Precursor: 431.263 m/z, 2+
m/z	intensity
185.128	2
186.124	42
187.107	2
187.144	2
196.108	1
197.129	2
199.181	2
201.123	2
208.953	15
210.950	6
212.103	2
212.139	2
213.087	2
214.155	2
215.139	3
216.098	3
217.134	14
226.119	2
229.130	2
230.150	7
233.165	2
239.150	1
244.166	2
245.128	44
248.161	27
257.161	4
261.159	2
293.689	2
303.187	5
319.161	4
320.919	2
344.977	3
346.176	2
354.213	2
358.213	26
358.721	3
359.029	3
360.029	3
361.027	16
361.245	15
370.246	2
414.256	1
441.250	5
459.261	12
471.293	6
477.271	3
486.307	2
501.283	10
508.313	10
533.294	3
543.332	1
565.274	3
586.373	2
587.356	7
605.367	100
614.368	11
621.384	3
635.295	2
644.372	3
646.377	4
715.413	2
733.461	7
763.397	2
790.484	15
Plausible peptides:
1. AGKPFITK | 99%
PTMs: none; Formula: C41H68N10O10; Calculated monoisotopic mass: 860.5120 Da; Bond coverage: 7 of 7; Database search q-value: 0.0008; Source protein: Protein PSP2 (PSP2, P50109); Protein positions: 225-232; Neutral mass: 860.511 Da; Termini: one end was not made by the enzyme; Residues the ladder does not order: none
Fragment matches:
ion	m/z
int(GK)	186.12
int(IT-CO)	187.14
int(IT-H2O)	197.13
int(IT)	215.14
int(PF-CO)	217.13
y2-H2O	230.15
int(FI-CO)	233.17
b3-H2O	239.15
int(PF)	245.13
y2	248.16
b3	257.16
int(FI)	261.16
y5²⁺	303.19
b4	354.21
b7²⁺	358.21
y6-NH3²⁺	358.72
y3	361.25
int(PFIT)	459.26
int(KPFI)	486.31
b5	501.28
y4	508.31
a6	586.37
y5-H2O	587.36
y5	605.37
b6	614.37
b7	715.41
y6	733.46
y7	790.48

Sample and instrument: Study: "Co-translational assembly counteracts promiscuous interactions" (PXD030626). The sample derives from Saccharomyces cerevisiae. Digestion: trypsin. Mass spectrometer: Orbitrap Fusion Lumos. Multiply charged fragments may be listed at their singly charged m/z, since the data were charge-deconvoluted.